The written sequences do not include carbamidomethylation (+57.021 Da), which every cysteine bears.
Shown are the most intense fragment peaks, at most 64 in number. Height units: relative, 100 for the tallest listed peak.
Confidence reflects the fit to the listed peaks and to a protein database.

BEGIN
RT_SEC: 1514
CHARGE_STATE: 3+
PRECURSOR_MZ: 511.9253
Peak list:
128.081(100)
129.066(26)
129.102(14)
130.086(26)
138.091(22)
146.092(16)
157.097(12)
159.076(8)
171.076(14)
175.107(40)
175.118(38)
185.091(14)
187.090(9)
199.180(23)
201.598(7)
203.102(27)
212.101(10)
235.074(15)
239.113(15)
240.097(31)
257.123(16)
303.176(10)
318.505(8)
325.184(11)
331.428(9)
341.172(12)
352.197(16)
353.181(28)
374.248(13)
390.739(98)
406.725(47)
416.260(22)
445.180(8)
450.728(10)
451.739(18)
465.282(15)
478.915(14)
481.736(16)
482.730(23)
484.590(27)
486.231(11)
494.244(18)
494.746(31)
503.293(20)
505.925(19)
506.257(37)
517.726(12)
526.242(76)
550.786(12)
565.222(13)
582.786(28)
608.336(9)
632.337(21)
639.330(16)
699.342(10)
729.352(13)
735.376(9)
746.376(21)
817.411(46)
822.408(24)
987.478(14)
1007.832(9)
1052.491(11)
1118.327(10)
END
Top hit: QQIISM(+15.99)ANEEAKR
Confidence: 0.99
Modifications: oxidation on M6; Elemental formula: C62H108N20O23S; Monoisotopic mass: 1532.7617 Da; Share of listed intensity explained: 41%; Backbone bonds with an ion: 10 of 12; From protein: Uncharacterized protein (NVIE_018270, A0A060HSE2); Measured neutral mass: 1532.754 Da
Ions assigned: 175.12 [y1+], 374.25 [y3+], 503.29 [y4+], 632.34 [y5+], 746.38 [y6+], 817.41 [y7+], 482.73 [y8++], 526.24 [y9++], 582.79 [y10++], 639.33 [y11++], 257.12 [b2+], 729.35 [y6-NH3+], 450.73 [y8-CH4SO++], 987.48 [y9-CH4SO+], 494.24 [y9-CH4SO++], 517.73 [y9-NH3++], 550.79 [y10-CH4SO++], 239.11 [b2-H2O+], 240.10 [b2-NH3+], 352.20 [b3-H2O+], 353.18 [b3-NH3+], 465.28 [b4-H2O+], 699.34 [b6-H2O+], 505.93 [precursor-H2O+++], 506.26 [precursor-NH3+++]

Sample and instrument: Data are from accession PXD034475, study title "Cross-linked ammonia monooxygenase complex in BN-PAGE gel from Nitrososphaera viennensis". Material from Nitrososphaera viennensis EN76 was analysed. Experimental condition: strain: EN76; material: membrane protein complex (ammonia monooxygenase band); treatment: DSSO cross-linking; medium: freshwater medium with ammonium chloride and pyruvate, continuous culture; extract: DDM membrane extract, BN-PAGE band 7. The peptides result from digestion with trypsin. The instrument was Q Exactive HF, and the fragmentation method was HCD.